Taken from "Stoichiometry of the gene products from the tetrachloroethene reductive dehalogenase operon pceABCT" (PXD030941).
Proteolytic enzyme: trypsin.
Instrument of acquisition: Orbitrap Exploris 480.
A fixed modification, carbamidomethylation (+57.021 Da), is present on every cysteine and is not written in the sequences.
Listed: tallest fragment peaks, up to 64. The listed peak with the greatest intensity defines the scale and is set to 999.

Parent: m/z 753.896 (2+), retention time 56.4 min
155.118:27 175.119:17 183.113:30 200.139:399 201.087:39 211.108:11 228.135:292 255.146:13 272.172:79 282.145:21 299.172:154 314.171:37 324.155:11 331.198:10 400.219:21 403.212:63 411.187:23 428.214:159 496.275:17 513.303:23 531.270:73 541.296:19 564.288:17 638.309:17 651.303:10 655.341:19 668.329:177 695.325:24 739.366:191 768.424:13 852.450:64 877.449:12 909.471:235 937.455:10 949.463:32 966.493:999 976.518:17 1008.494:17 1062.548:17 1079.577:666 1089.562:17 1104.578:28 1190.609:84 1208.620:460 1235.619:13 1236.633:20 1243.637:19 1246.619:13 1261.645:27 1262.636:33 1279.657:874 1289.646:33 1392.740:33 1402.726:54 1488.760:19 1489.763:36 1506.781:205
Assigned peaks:
| m/z | ion |
|---|---|
| 175.119 | y1 |
| 272.172 | y2 |
| 403.212 | y3 |
| 531.270 | y4 |
| 668.329 | y5 |
| 739.366 | y6 |
| 852.450 | y7 |
| 909.471 | y8 |
| 966.493 | y9 |
| 1079.577 | y10 |
| 1208.620 | y11 |
| 1279.657 | y12 |
| 1392.740 | y13 |
| 228.135 | b2 |
| 299.172 | b3 |
| 428.214 | b4 |
| 541.296 | b5 |
| 655.341 | b7 |
| 768.424 | b8 |
| 976.518 | b10 |
| 1104.578 | b11 |
| 1235.619 | b12 |
| 255.146 | y2-NH3 |
| 651.303 | y5-NH3 |
| 949.463 | y9-NH3 |
| 1062.548 | y10-NH3 |
| 1190.609 | y11-H2O |
| 1261.645 | y12-H2O |
| 1262.636 | y12-NH3 |
| 211.108 | b2-NH3 |
| 282.145 | b3-NH3 |
| 411.187 | b4-NH3 |
| 638.309 | b7-NH3 |
| 200.139 | a2 |
| 400.219 | a4 |
| 513.303 | a5 |
| 1506.781 | precursor |
| 201.087 | internal AE |
| 314.171 | internal IAE |
Proposed sequence: NIAELGGLAHQMPR, almost certain
Modifications: none
Elemental formula: C64H107N21O19S
Calculated monoisotopic mass: 1505.7773 Da
Explained intensity: 94%
Cleavages seen: 13 of 13
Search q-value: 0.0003